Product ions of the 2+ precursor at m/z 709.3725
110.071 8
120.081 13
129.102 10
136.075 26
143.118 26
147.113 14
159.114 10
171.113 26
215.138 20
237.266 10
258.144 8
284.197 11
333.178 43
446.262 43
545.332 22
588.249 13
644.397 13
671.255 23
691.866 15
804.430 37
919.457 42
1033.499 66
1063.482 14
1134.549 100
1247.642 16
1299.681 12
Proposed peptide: GLLTNDC(+57.02)VVIGEK (0.99)
PTMs: carbamidomethylation on C7; Precursor error: +1.5 ppm; Bonds covered: 10 of 12; Protein match: Pyrophosphate--fructose 6-phosphate 1-phosphotransferase (PFKII, A0A125YKV6); Residues: 715-727; Observed mass: 1416.730 Da; Residues whose order the peaks leave open: G1-L2, G11-E12
Fragment matches: 129.102 y1-H2O, 143.118 a2, 147.113 y1, 171.113 b2, 215.138 internal LT, 258.144 y2-H2O, 284.197 b3, 333.178 y3, 446.262 y4, 545.332 y5, 644.397 y6, 804.430 y7, 919.457 y8, 1033.499 y9, 1134.549 y10, 1247.642 y11

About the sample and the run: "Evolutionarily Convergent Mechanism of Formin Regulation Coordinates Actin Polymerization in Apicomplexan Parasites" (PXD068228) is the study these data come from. Source organism: Toxoplasma gondii ME49. The study asks how formin 1 (FRM1) in Toxoplasma gondii is positioned at the parasite apex and regulated during the switch from intracellular replication to motility. Proteins bound to beads, likely co-purifying with FRM1, were identified by mass spectrometry; this revealed a complex with a protein methyltransferase. The sample: strain: ME49; extract: in-gel tryptic digest. The enzyme used for digestion was trypsin. Acquisition was done on Orbitrap Eclipse.